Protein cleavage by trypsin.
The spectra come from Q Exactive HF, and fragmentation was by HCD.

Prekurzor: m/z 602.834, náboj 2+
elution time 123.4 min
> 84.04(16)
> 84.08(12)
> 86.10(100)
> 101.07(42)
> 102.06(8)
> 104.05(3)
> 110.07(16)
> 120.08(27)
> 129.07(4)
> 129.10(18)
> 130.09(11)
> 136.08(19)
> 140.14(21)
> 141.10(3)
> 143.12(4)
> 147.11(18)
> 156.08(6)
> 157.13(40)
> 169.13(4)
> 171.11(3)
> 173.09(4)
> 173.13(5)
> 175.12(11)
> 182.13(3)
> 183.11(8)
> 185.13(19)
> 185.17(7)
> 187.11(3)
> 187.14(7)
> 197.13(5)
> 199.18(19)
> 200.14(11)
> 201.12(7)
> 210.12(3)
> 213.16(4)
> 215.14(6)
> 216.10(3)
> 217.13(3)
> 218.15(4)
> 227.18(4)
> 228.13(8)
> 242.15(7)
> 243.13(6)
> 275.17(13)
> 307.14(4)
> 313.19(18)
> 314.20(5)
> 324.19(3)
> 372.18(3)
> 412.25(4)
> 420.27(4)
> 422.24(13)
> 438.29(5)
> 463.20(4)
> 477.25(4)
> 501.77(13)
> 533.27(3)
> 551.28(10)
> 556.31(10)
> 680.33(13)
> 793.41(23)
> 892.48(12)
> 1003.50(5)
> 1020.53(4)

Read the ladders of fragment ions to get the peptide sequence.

With m/z 602.834 and charge 2+, the precursor has a neutral mass of 1203.653 Da.

y-ion ladder, read starting at the C-terminus, from H2O plus a proton (19.018):
y1 147.11: +128.09 = K
y2 218.15: +71.04 = A
y3 275.17: +57.02 = G
y4 422.24: +147.07 = F
y5 551.28: +129.04 = E
y6 680.33: +129.05 = E
y7 793.41: +113.08 = L/I
y8 892.48: +99.07 = V
y9 1020.53: +128.05 = Q
The last y ion falls 184.13 short of MH+, which corresponds to a gap, perhaps A + L/I

b fragments, read from the N-terminus, starting with one proton (1.007):
b2 185.13: +184.12 = a gap, perhaps A + L/I
b3 313.19: +128.06 = Q
b4 412.25: +99.06 = V

Together the steps give {184.12}QVLEEFGAK, with each open stretch written as its mass. L is written for L/I.

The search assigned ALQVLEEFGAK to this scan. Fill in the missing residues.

- AL: calculated 184.121, observed 184.12
The peptide's calculated mass is 1203.650 Da.

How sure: 0.99
Ion assignments: 147.11 y1 | 218.15 y2 | 275.17 y3 | 422.24 y4 | 551.28 y5 | 680.33 y6 | 793.41 y7 | 892.48 y8 | 1020.53 y9 | 185.13 b2 | 313.19 b3 | 412.25 b4 | 129.10 y1-18 | 130.09 y1-17 | 200.14 y2-18 | 201.12 y2-17 | 533.27 y5-18 | 1003.50 y9-17 | 501.77 y9-18^2 | 157.13 a2 | 129.07 int GA | 185.17 int VL-28 | 213.16 int VL | 215.14 int LE-28 | 228.13 int QV | 242.15 int LQ | 243.13 int LE | 84.04 E-18 immonium | 84.08 K-17 immonium | 86.10 L/I immonium | 101.07 Q immonium | 102.06 E immonium | 120.08 F immonium